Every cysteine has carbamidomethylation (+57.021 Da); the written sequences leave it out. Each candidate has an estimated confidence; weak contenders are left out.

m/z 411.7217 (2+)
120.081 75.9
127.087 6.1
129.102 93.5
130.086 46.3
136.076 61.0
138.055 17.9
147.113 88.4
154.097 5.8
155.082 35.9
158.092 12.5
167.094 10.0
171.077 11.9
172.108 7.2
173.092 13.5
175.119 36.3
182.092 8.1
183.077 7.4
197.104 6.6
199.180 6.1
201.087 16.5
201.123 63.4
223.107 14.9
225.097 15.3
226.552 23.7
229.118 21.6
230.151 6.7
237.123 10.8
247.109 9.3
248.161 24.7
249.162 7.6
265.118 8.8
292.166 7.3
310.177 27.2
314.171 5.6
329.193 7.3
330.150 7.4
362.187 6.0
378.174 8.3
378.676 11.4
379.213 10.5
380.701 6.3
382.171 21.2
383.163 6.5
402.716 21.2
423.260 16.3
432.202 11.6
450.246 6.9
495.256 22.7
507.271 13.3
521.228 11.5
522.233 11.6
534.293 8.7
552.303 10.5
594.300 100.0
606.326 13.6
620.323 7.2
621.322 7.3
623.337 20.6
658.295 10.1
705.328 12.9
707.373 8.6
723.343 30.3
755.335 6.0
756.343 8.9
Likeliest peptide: QAAELYK (99%)
Modifications: none
Theoretical neutral mass: 821.4283 Da
Precursor error: +0.6 ppm
Share of listed intensity explained: 38%
Source protein: Esterase/lipase (Ferpe_1187, H9UCN7)
Position in protein: 171-177
Residues the ladder does not order: Q1-A2
Identified fragments: y(1) 147.113 | y(2) 310.177 | y(3) 423.260 | y(4) 552.303 | y(5) 623.337 | y(1)-H2O 129.102 | y(1)-NH3 130.086 | y(2)-H2O 292.166 | y(4)-H2O 534.293 | b(2)-H2O 182.092 | b(2)-NH3 183.077 | b(4)-H2O 382.171 | b(5)-H2O 495.256 | a(2) 172.108 | precursor-H2O++ 402.716 | internal AEL 314.171 | Y immonium 136.076
Further peaks fit a co-eluting peptide: VESGAFGR (2+, m/z 411.71): y(1) 175.119 | b(2) 229.118 | y(4) 450.246 | y(5) 507.271 | y(6) 594.300 | y(7) 723.343

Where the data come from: Sample from Fervidobacterium pennivorans DSM 9078. Recorded for this sample: strain: DSM 9078; genome: CP003260. Digested with trypsin. Which instrument? Orbitrap Exploris 480.